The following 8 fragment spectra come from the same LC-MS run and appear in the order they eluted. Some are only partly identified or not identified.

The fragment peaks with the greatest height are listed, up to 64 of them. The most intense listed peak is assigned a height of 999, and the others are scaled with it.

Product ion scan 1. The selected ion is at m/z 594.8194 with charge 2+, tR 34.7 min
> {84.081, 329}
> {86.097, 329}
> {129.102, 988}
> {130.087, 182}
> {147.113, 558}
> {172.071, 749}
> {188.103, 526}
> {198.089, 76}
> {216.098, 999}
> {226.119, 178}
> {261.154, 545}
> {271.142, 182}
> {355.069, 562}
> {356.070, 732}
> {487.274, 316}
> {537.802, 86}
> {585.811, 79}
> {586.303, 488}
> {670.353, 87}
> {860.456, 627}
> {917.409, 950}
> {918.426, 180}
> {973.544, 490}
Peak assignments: 147.113 y1, 261.154 y2, 860.456 y7, 973.544 y8, 487.274 y8 2+, 537.802 y9 2+, 216.098 b2, 129.102 y1-H2O, 130.087 y1-NH3, 198.089 b2-H2O, 188.103 a2, 585.811 precursor-H2O 2+, 586.303 precursor-NH3 2+, 84.081 imm K-NH3, 86.097 imm L/I
Best candidate: NTLTDRQVNK, probable
Modified residues: none
Formula: C48H85N17O18
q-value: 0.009

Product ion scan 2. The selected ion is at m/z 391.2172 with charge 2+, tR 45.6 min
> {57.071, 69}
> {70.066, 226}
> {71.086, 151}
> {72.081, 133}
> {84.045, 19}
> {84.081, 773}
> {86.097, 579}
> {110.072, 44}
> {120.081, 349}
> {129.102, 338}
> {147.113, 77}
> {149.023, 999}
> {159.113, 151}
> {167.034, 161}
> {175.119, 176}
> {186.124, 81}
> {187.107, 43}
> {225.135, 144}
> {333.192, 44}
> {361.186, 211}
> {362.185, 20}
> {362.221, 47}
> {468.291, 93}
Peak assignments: no assignments
Best candidate: unassigned

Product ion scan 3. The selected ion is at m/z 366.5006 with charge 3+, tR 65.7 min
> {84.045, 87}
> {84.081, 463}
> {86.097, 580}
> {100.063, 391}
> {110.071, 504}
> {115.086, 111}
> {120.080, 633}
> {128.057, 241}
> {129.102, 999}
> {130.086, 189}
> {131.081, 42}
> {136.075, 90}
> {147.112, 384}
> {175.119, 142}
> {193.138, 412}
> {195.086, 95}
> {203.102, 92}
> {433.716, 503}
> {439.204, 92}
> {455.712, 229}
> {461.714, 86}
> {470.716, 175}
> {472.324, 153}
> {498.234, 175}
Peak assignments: no assignments
Best candidate: unknown

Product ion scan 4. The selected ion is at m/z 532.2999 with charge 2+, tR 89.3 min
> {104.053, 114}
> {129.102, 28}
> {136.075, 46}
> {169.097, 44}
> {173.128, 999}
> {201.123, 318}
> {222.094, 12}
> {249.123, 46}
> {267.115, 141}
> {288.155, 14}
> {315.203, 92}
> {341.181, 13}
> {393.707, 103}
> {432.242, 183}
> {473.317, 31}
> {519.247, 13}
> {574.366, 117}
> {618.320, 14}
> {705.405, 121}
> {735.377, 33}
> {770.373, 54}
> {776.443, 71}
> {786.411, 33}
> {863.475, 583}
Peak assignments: 735.377 y7, 863.475 y8, 432.242 y8 2+, 201.123 b2, 618.320 b6, 173.128 a2, 104.053 imm M
Best candidate: SIKSAMASLR, possible

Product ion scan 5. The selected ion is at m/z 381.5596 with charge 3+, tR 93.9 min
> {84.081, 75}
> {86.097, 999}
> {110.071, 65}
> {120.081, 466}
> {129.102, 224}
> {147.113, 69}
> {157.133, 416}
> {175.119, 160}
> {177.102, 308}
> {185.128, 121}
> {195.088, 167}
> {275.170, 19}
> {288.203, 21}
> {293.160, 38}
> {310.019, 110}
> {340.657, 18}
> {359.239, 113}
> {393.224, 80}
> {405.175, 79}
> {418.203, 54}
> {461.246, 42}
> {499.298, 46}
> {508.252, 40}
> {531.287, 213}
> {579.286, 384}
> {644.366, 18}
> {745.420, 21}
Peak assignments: 175.119 y1, 418.203 y3, 531.287 y4, 644.366 y5, 745.420 y6, 499.298 b4, 86.097 imm L/I
Best candidate: QRITILNER, probable
Modified residues: none
Formula: C48H87N17O15
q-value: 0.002

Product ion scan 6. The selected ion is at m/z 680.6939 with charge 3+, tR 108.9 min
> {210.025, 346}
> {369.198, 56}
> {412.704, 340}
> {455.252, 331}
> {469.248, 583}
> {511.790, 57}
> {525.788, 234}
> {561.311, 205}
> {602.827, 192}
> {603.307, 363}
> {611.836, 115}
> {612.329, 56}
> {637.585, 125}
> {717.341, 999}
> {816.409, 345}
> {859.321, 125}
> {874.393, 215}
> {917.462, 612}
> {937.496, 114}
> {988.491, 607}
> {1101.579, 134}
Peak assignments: 412.704 y7 2+, 937.496 y8, 469.248 y8 2+, 525.788 y9 2+, 561.311 y10 2+, 611.836 y11 2+, 602.827 y11-H2O 2+, 603.307 y11-NH3 2+
Best candidate: ENALSFRTALLSYRDGAR, probable; or FGPEKHEIIATVNSFHGR isolated at M+1, unlikely
The evidence is split between these peptides.
Modified residues: none
Formula: C88H142N28O28
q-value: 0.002

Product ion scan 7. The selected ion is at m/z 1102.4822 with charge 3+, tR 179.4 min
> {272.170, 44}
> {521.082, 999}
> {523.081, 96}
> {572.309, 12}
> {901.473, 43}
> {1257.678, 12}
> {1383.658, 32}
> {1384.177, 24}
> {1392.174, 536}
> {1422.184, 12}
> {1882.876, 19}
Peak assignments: no assignments
Best candidate: no reliable match

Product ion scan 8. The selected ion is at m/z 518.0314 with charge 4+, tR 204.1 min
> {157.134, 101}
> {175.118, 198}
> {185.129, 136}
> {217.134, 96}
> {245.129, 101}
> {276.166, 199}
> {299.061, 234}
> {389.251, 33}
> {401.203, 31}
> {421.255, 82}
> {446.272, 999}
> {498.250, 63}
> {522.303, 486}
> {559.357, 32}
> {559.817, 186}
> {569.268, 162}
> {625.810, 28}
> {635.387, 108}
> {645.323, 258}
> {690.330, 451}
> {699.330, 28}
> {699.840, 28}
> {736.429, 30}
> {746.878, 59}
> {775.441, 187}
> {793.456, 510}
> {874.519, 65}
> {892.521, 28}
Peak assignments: 175.118 y1, 276.166 y2, 389.251 y3, 446.272 y4, 559.357 y5, 699.330 b12 2+, 569.268 b10-H2O 2+, 625.810 b11-H2O 2+, 690.330 b12-H2O 2+, 746.878 b13-H2O 2+
Best candidate: EGIFKDAEQHLELLGLTR, likely; or EGIFKDAEQHLELLGITR, unlikely
These differ only by I and L, which have the same mass.

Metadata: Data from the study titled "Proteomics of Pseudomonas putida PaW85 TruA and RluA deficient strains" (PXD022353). Sample from Pseudomonas putida KT2440. The study asks how loss of the tRNA pseudouridine synthases TruA or RluA changes the proteome of Pseudomonas putida, in relation to an elevated mutation frequency. Wild-type, truA deletion and rluA deletion strains were grown in three independent cultures each to mid-log phase and compared by label-free whole-cell proteomics. Sample details: strain: PaW85 (KT2440 isogenic); material: whole cells; genotype: truA deletion; medium: M9 glucose + casamino acids; time: mid-log phase. Enzyme: trypsin. Run on LTQ Orbitrap XL.